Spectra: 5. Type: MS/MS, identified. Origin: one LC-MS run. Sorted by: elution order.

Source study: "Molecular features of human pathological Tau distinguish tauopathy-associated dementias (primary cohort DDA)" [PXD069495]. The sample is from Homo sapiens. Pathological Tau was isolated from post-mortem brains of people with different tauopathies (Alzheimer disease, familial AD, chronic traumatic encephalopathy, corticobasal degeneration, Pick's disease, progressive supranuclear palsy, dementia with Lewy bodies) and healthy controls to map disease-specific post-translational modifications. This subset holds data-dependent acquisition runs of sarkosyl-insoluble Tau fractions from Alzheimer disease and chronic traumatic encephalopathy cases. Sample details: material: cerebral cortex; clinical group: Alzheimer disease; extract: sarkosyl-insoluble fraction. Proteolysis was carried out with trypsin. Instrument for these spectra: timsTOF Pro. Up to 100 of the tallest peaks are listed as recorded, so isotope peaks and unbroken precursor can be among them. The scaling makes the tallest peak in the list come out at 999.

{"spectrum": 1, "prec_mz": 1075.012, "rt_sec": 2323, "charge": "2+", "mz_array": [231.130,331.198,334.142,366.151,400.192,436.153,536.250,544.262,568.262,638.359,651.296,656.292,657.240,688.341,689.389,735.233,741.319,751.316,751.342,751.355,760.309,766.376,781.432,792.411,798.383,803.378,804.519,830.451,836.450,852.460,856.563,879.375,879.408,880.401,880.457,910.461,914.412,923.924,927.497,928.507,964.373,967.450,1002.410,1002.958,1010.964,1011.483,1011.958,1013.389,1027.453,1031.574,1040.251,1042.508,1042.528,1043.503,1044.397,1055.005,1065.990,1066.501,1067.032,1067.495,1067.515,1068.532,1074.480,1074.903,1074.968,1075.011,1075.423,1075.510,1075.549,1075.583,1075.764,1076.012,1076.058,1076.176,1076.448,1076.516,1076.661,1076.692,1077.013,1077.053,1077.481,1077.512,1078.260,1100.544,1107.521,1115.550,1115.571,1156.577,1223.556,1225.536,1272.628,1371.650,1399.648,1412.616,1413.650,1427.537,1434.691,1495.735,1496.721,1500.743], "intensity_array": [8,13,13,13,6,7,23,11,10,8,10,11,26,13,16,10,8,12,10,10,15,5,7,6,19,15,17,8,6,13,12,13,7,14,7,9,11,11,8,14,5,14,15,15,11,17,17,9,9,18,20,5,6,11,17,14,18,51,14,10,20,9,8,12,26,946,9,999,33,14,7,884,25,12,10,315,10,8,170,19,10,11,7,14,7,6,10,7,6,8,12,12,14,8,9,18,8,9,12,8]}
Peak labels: 536.250 y5, 751.342 y8 +TGG, 879.408 y9 +Q, 1107.521 y11 +EV, 1434.691 y14 +LVD, 1010.964 y19 2+, 568.262 b5, 927.497 b8 +FLV, 1042.508 b9 +D, 910.461 b8-NH3, 798.383 b15-H2O 2+, 914.412 b17-NH3 2+, 1065.990 precursor-H2O 2+, 1066.501 precursor-NH3 2+, 1075.011 precursor 2+, 1075.510 precursor 2+ isotope
Assignment: KHGC(+71.04)AFLVDEVQTGGGC(+71.04)TGK, probability 90%
Formula: C90H145N27O30S2
Protein match: 4-aminobutyrate aminotransferase, mitochondrial (ABAT, P80404)
Observed mass: 2148.009 Da

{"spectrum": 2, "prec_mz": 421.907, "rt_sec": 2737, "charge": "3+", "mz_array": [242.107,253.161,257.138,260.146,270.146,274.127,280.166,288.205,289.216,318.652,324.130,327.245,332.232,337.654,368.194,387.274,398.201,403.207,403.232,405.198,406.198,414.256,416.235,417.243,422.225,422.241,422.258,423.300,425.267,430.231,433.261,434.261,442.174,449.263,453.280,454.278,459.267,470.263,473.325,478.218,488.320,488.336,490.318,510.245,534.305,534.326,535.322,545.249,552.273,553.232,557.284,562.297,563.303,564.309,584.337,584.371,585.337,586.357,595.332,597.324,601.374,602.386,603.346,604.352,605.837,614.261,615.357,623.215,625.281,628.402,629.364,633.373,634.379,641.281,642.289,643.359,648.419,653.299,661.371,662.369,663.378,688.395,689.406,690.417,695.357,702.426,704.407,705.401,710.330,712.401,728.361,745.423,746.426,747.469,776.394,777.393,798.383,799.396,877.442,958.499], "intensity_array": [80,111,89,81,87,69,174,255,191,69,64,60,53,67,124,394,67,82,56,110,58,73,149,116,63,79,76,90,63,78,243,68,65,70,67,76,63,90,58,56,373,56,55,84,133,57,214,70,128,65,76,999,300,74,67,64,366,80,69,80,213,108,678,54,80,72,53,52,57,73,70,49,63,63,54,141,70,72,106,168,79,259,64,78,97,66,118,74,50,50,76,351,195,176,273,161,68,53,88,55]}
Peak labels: 288.205 y2 +LR, 387.274 y3 +V, 488.320 y4 +T, 603.346 y5 +D, 702.426 y6 +V, 416.235 y7 2+ +E, 433.261 b3 +LRY, 562.297 b4 +E, 661.371 b5 +V, 776.394 b6 +D, 877.442 b7 +T, 585.337 y5-H2O, 253.161 b2-NH3, 643.359 b5-H2O, 958.499 b8-H2O, 534.305 a4, 633.373 a5, 434.261 b3 isotope, 563.303 b4 isotope, 564.309 b4 2nd isotope, 604.352 y5 isotope, 777.393 b6 isotope
Assignment: LRYEVDTVLR, probability 99%
Formula: C56H94N16O17
Protein match: Brevican core protein (BCAN, Q96GW7)
Observed mass: 1262.699 Da

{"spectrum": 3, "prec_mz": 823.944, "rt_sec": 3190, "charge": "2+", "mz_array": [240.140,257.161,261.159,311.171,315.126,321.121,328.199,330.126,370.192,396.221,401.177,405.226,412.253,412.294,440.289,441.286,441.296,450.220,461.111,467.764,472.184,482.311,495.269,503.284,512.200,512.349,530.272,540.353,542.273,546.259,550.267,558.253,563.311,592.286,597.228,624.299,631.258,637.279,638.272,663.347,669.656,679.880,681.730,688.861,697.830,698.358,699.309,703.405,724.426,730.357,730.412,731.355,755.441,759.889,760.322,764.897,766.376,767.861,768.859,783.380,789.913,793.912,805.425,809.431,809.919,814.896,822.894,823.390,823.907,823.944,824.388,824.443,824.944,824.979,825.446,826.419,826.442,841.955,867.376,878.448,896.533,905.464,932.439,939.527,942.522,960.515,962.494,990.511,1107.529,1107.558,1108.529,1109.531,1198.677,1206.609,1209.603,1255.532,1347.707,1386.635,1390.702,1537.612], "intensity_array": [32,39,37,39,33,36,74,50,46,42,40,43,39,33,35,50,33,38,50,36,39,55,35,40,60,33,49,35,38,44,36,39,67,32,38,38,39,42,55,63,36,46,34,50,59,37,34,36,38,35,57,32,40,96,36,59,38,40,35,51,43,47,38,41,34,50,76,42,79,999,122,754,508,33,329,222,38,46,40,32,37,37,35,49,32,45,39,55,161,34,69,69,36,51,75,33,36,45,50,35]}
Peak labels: 663.347 y6, 905.464 y8 +LE, 1107.529 y10 +SD, 1206.609 y11 +V, 1390.702 y13 +AL, 759.889 y14 2+ +Q, 257.161 b2 +KQ, 328.199 b3 +A, 441.286 b4 +L, 540.353 b5 +V, 1198.677 b11, 311.171 b3-NH3, 823.944 precursor 2+, 824.443 precursor 2+ isotope, 824.944 precursor 2+ 2nd isotope, 825.446 precursor 2+ 3rd isotope, 1108.529 y10 isotope, 1109.531 y10 2nd isotope
Assignment: KQALVSDLETIC(+71.04)GAK, probability 99%
Formula: C70H123N19O24S
Protein match: Tripartite motif-containing protein 3 (TRIM3, O75382)
Observed mass: 1645.873 Da

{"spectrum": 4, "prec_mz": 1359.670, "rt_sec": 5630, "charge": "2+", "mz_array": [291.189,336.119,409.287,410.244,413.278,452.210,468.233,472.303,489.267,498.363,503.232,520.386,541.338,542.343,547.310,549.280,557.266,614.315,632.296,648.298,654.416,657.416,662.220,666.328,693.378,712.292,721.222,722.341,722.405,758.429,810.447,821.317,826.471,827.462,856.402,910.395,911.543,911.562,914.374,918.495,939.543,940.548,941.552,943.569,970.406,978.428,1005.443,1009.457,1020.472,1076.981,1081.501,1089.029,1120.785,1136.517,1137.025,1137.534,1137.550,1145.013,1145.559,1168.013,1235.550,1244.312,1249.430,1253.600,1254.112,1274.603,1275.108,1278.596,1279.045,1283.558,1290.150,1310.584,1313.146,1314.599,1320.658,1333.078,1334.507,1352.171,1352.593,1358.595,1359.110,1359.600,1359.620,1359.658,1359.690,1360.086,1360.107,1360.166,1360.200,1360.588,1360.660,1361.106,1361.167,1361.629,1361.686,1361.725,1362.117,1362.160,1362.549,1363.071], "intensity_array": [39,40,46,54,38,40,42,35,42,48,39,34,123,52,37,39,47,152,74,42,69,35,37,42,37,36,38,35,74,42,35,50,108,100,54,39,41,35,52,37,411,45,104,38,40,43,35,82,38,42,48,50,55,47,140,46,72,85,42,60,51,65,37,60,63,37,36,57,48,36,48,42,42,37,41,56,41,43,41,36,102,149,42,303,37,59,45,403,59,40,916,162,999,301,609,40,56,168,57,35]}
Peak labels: 1253.600 y22 2+, 413.278 b4, 541.338 b5 +Q, 654.416 b6 +L, 826.471 b8 +DG, 939.543 b9 +I, 1145.013 y20-NH3 2+, 911.562 a9, 542.343 b5 isotope, 940.548 b9 isotope, 1254.112 y22 2+ isotope
Assignment: VILSQLDGIPC(+71.04)SDYINASYIDGYK, probability 90%
Formula: C122H188N28O40S
Protein match: Receptor-type tyrosine-protein phosphatase epsilon (PTPRE, P23469)
Observed mass: 2717.325 Da

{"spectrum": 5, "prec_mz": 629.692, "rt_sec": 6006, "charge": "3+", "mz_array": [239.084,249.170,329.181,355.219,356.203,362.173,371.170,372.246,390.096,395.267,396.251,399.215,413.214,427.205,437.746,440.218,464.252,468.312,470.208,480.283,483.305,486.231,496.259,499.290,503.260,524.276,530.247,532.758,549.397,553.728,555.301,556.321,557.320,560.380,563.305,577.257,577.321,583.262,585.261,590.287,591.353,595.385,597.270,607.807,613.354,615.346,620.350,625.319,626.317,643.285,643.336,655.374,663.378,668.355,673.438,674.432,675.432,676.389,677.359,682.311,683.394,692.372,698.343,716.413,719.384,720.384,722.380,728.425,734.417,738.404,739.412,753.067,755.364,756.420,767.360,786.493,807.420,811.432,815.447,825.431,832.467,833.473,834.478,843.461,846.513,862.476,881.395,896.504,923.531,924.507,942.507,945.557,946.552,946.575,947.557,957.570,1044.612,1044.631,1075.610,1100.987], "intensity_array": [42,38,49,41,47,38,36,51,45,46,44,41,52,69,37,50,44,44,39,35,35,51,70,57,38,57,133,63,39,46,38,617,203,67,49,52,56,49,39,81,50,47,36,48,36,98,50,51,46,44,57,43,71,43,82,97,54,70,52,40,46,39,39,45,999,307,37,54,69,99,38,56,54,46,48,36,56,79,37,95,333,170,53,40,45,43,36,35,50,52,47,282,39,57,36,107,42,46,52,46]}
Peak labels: 499.290 y4, 556.321 y5 +G, 719.384 y6 +Y, 832.467 y7 +L, 945.557 y8 +L, 1044.612 y9 +V, 530.247 b5, 643.336 b6 +L, 756.420 b7 +L, 843.461 b8 +S, 942.507 b9 +V, 815.447 y7-NH3, 625.319 b6-H2O, 738.404 b7-H2O, 825.431 b8-H2O, 924.507 b9-H2O, 557.320 y5 isotope, 720.384 y6 isotope, 739.412 b7-H2O isotope, 833.473 y7 isotope, 834.478 y7 2nd isotope, 946.552 y8 isotope, 947.557 y8 2nd isotope
Assignment: TEGELLLSVLLYGQPVR, probability 99%
Formula: C86H143N21O26
Protein match: Tripartite motif-containing protein 3 (TRIM3, O75382)
Observed mass: 1886.054 Da